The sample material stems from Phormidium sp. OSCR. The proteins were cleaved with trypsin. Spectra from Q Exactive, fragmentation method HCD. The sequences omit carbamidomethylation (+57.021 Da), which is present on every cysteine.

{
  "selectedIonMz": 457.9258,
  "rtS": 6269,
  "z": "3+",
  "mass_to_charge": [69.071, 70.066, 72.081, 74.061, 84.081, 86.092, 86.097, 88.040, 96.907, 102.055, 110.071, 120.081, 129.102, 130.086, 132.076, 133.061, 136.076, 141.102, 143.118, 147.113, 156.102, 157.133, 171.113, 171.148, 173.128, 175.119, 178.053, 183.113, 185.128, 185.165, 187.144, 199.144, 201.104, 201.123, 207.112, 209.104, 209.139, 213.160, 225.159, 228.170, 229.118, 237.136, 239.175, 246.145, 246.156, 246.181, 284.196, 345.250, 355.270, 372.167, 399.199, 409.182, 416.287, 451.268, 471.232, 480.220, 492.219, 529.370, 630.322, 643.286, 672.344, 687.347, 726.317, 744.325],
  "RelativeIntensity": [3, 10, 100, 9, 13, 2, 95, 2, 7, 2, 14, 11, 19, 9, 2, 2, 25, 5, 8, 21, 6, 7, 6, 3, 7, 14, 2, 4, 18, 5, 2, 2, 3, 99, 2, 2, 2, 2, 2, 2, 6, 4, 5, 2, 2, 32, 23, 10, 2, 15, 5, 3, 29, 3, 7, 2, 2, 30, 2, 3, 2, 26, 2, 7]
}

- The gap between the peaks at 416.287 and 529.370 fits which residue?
  With a residue mass of 113.084, leucine or isoleucine (L/I) matches the gap of 113.083.

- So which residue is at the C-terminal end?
  It is lysine (K).

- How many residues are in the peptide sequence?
  13 residues in total.

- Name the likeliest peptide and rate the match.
  YAHVGDTVIAVVK
Confidence in the match: 99%

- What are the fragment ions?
  imm V = 72.081 | y1++ = 74.061 | imm K-NH3 = 84.081 | imm L/I = 86.097 | imm D = 88.040 | imm H = 110.071 | y1-H2O+ = 129.102 | y1-NH3+ = 130.086 | imm Y = 136.076 | AV-CO internal = 143.118 | y1+ = 147.113 | IA-CO internal = 157.133 | AV internal = 171.113 | VV-CO internal = 171.148 | y3++ = 173.128 | TV-H2O internal = 183.113 | IA internal = 185.128 | VI-CO internal = 185.165 | VV internal = 199.144 | TV internal = 201.123 | a2+ = 207.112 | AH internal = 209.104 | HV-CO internal = 209.139 | VI internal = 213.160 | y2-H2O+ = 228.170 | HV internal = 237.136 | y2+ = 246.181 | VIA internal = 284.196 | y3+ = 345.250 | b3+ = 372.167 | HVGD internal = 409.182 | y4+ = 416.287 | y9++ = 451.268 | b4+ = 471.232 | y5+ = 529.370 | b6+ = 643.286 | b7-H2O+ = 726.317 | b7+ = 744.325

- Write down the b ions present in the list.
  b3, b4, b6 and b7.

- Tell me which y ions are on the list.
  y1, y2, y3, y4, y5 and y9.

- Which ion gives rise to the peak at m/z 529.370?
  m/z 529.370 is identified as y5+, representing the last 5 residues (IAVVK), charge 1+.